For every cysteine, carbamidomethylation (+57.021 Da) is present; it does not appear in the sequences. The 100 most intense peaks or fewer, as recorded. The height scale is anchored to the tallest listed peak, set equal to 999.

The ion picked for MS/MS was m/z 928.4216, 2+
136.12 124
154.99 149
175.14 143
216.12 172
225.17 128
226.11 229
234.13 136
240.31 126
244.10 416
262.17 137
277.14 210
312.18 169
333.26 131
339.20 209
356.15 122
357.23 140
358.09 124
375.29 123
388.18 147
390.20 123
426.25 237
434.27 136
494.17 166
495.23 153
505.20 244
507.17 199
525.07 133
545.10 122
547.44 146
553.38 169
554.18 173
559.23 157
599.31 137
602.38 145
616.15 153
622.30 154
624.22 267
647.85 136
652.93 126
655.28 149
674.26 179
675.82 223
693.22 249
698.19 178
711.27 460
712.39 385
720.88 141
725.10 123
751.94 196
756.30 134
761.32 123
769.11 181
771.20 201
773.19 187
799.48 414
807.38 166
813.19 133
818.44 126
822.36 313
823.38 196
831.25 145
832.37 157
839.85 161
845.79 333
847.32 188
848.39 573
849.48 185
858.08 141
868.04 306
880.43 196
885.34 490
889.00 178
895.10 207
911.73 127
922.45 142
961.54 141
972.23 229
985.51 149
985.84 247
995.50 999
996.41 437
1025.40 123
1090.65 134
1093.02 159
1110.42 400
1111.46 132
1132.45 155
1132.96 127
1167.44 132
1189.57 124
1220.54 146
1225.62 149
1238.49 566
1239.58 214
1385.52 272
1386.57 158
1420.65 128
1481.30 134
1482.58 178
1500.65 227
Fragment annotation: 175.14: y1 | 262.17: y2 | 390.20: y3 | 624.22: y5 | 711.27: y6 | 848.39: y7 | 995.50: y8 | 1110.42: y9 | 1238.49: y10 | 1385.52: y11 | 244.10: b2 | 357.23: b3 | 1482.58: y12-NH3 | 226.11: b2-H2O | 339.20: b3-H2O | 216.12: a2 | 693.22: y11^2+ or y6-H2O | 136.12: immonium Y | 849.48: y7 isotope | 996.41: y8 isotope | 1111.46: y9 isotope | 1239.58: y10 isotope | 1386.57: y11 isotope
Top hit: NELNFQDFHSAYQSR
Match confidence: secure, 99%
Mods: none; Chemical formula: C81H114N24O27; Theoretical neutral mass: 1854.8285 Da; Explained intensity: 33%; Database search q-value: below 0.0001; Source protein: Protein serine/threonine phosphatase (Tery_3509, Q10YS5); Residues: 263-277; Observed mass: 1854.829 Da; Order not shown by the fragments: N1-E2, A11-Y12

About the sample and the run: The sample derives from Trichodesmium erythraeum IMS101. Proteins extracted, embedded in polyacrylamide tube gel, reduced, alkylated, trypsin digested, peptides extracted; label-free LC-MS/MS on Orbitrap Fusion. Recorded for this sample: strain: IMS101. Digestion of the proteins employed trypsin. Which instrument? Orbitrap Fusion. Fragment m/z values are accurate only to about 0.5.